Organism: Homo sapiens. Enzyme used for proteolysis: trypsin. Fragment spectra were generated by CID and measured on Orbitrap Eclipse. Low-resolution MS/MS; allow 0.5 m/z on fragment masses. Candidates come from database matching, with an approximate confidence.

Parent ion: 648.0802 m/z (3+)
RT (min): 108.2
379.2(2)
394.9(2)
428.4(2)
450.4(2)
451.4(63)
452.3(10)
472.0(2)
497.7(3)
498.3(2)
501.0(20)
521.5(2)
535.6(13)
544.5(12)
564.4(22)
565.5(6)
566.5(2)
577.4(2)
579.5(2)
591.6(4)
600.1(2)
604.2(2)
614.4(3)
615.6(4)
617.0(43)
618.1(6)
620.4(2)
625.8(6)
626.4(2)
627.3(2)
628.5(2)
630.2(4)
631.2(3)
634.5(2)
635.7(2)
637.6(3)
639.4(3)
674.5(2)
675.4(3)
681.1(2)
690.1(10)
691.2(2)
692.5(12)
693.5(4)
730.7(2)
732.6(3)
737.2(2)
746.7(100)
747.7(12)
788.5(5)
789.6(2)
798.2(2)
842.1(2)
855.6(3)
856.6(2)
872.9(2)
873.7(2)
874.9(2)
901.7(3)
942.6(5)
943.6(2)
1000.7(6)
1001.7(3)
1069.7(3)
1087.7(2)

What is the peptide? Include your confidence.
* [+304.2071]-TVLGILVSYQIK[+304.2071], high, 99%

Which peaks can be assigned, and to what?
746.7 b11^2 | 451.4 y1 | 617.0 b9-H2O^2 | 564.4 y2 | 501.0 b7^2 | 535.6 b8-H2O^2 | 544.5 b8^2 | 692.5 y3 | 690.1 b10^2 | 452.3 y1 M+1 | 565.5 y2 M+1 | 1000.7 b7 | 788.5 b5 | 942.6 y5 | 693.5 y3 M+1 | 901.7 b6 | 1001.7 b7 M+1 | 855.6 y4 | 1069.7 b8-H2O | 789.6 b5 M+1 | 521.5 y6^2 | 943.6 y5 M+1 | 1087.7 b8 | 856.6 y4 M+1

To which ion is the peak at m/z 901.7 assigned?
The ion observed at m/z 901.7 is b6. It represents the first 6 residues (TVLGIL), charge 1+.